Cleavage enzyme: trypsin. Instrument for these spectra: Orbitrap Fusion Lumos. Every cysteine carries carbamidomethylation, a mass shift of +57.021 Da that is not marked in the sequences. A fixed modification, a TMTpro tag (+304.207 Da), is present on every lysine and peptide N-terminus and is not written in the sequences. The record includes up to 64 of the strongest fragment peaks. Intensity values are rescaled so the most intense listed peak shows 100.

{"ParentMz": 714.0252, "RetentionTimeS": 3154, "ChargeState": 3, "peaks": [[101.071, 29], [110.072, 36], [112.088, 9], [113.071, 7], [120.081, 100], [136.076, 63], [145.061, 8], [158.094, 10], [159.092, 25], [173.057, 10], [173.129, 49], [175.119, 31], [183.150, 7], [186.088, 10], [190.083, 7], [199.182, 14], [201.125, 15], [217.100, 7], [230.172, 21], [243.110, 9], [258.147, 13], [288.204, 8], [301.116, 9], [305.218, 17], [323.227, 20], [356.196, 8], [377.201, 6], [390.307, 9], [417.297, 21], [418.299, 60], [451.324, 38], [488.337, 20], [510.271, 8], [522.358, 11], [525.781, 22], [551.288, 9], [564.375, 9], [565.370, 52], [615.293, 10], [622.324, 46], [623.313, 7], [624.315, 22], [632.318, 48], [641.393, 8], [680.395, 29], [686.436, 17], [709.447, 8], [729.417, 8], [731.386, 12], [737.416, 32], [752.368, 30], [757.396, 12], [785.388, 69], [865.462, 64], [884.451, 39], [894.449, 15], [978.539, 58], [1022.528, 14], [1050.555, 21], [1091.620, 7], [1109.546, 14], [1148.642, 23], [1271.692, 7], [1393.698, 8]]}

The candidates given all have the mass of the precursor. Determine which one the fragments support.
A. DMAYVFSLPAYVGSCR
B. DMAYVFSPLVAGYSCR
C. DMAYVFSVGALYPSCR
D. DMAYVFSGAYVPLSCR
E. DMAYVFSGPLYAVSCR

Option D.

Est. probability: 0.99
Ion assignments:
| m/z | ion |
|---|---|
| 175.12 | y1 +R |
| 632.32 | y5 |
| 731.39 | y6 +V |
| 894.45 | y7 +Y |
| 1022.53 | y9 +GA |
| 1109.55 | y10 +S |
| 551.29 | b2 +DM |
| 622.32 | b3 +A |
| 785.39 | b4 +Y |
| 884.45 | b5 +V |
| 158.09 | y1-NH3 |
| 615.29 | y5-NH3 |
| 112.09 | Imm-R-NH3 |
| 120.08 | Imm-F |
| 136.08 | Imm-Y |
| 305.22 | cleaved tag |